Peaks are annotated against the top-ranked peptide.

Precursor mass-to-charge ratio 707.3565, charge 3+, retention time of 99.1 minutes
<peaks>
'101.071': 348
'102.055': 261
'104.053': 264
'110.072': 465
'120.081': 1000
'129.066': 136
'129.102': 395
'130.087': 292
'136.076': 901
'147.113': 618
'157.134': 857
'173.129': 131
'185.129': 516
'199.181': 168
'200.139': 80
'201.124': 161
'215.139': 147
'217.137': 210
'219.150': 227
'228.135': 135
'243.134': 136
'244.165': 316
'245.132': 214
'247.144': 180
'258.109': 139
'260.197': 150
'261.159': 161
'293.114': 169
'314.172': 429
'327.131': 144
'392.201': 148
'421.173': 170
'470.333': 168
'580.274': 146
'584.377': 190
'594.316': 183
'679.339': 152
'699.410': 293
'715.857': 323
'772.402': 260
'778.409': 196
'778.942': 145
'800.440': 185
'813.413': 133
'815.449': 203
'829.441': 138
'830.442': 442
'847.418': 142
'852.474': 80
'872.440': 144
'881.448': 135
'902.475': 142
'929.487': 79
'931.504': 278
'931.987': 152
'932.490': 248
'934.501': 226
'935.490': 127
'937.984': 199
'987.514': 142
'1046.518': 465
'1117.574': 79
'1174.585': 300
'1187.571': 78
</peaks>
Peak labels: 147.113 = y1; 260.197 = y2; 470.333 = y4; 584.377 = y5; 699.410 = y6; 830.442 = y7; 931.504 = y8; 1046.518 = y9; 1117.574 = y10; 1174.585 = y11; 185.129 = b2; 314.172 = b3; 847.418 = b7; 129.102 = y1-H2O; 130.087 = y1-NH3; 813.413 = y7-NH3; 157.134 = a2; 129.066 = int GA; 200.139 = int QV-CO; 215.139 = int IE-CO; 228.135 = int QV; 243.134 = int IE; 258.109 = int EQ; 293.114 = int YE; 327.131 = int DNP; 421.173 = int YEQ; 101.071 = imm Q; 102.055 = imm E; 104.053 = imm M; 136.076 = imm Y
Suggested sequence: AIEIYEQVGAN(+0.98)TMDNPLLK
Probability: 0.98
Modifications: deamidation on N11
Elemental formula: C93H150N22O32S
Theoretical neutral mass: 2119.0507 Da
Backbone bonds with an ion: 13 of 18
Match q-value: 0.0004
Residues the ladder does not order: A1-I2, I4-Q7, P16-L17

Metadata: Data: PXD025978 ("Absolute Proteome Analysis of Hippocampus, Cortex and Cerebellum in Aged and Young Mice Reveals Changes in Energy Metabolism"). The sample material stems from Mus musculus. Protease: trypsin. Setup: Q Exactive HF, HCD.